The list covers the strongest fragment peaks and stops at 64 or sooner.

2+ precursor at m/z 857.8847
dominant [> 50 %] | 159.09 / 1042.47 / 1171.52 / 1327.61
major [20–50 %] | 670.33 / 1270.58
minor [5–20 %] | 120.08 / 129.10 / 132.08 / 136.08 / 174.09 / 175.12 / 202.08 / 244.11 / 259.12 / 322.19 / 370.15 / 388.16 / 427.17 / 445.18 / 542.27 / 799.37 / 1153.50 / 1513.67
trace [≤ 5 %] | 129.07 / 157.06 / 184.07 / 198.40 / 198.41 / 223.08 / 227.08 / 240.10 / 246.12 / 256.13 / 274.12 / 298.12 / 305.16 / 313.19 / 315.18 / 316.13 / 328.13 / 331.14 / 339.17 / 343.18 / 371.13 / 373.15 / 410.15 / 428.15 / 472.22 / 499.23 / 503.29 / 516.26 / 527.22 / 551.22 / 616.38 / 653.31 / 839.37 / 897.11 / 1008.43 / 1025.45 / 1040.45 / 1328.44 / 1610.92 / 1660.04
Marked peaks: imm F (120.08), imm Y (136.08), imm W (159.09), a2 (174.09), y1 (175.12), b2-H2O (184.07), b2 (202.08), int WG (244.11), int SW-CO (246.12), int SW (274.12), int EW-H2O (298.12), y2-NH3 (305.16), int EW (316.13), y2 (322.19), int SWG (331.14), int WGV (343.18), b3-H2O (370.15), b3-NH3 (371.13), int EWG (373.15), b3 (388.16), b4-H2O (427.17), b4-NH3 (428.15), b4 (445.18), int WGVE (472.22), b5-NH3 (527.22), y4 (542.27), y5-NH3 (653.31), y5 (670.33), y6 (799.37), y7-NH3 (839.37), y8-NH3 (1025.45), y8 (1042.47), y9-H2O (1153.50), y9 (1171.52), y10 (1270.58), y11 (1327.61)
Possible identities: {"NSWGVEWGEQGYFR": "99%"}
Formula: C79H103N21O23
Calculated monoisotopic mass: 1713.7536 Da
Matched intensity: 87%
Backbone bonds with an ion: 10 of 13
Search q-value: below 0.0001
Precursor neutral mass: 1713.755 Da
Order taken from the database: N1-S2, W7-G8, G11-Y12

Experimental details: This sample is of Schistosoma mansoni origin. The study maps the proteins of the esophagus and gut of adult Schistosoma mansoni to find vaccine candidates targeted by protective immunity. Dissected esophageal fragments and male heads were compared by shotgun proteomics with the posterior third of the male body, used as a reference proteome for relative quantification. Sample details: material: esophageal fragment; time: adult, 45 days after mouse infection. Proteins were cut into peptides with trypsin.